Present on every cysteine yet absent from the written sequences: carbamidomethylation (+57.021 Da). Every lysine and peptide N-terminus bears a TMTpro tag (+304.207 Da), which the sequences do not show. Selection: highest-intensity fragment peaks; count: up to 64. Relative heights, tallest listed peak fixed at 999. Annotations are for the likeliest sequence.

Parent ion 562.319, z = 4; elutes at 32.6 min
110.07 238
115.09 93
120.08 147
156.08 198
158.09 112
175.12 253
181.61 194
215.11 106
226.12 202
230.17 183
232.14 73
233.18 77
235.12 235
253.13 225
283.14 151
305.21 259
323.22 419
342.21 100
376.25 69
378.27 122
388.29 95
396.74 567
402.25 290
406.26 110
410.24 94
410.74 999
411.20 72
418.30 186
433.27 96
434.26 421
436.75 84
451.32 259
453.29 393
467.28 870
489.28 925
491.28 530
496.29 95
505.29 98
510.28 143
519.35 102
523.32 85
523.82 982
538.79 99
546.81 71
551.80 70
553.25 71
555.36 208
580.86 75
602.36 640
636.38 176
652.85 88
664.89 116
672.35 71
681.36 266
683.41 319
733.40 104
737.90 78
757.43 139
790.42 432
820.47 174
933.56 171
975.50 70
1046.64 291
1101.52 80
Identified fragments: 175.12 = y1, 232.14 = y2, 402.25 = y4, 489.28 = y5, 602.36 = y6, 733.40 = y7, 790.42 = y8, 975.50 = y10, 418.30 = b1, 555.36 = b2, 683.41 = b3, 342.21 = b3++, 820.47 = b4, 410.74 = b4++, 933.56 = b5, 467.28 = b5++, 1046.64 = b6, 523.82 = b6++, 636.38 = b8++, 664.89 = b9++, 757.43 = b11++, 505.29 = b11+++, 158.09 = y1-NH3, 215.11 = y2-NH3, 226.12 = int PQ, 283.14 = int PQG, 411.20 = int PQGQ, 110.07 = immonium H, 305.21 = whole tag
Candidates: {"IHQHILPQGQGMLSGIGR": "99%"}
Modifications: only the fixed ones
Formula: C92[13C]7H165N29[15N]2O26S
Monoisotopic mass: 2245.2438 Da
Backbone bonds with an ion: 15 of 17
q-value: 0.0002
Source protein: Nuclear pore complex protein Nup133 (NUP133, Q8WUM0)
Residues: 240-257
Precursor neutral mass: 2245.247 Da
Order taken from the database: P7-Q8, G15-I16

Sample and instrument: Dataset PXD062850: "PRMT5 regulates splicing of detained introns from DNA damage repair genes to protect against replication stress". Organism: Homo sapiens. Experimental condition: material: Merkel cell carcinoma cells. The sample was digested using trypsin. Fragmentation by HCD; spectra measured on Orbitrap Eclipse.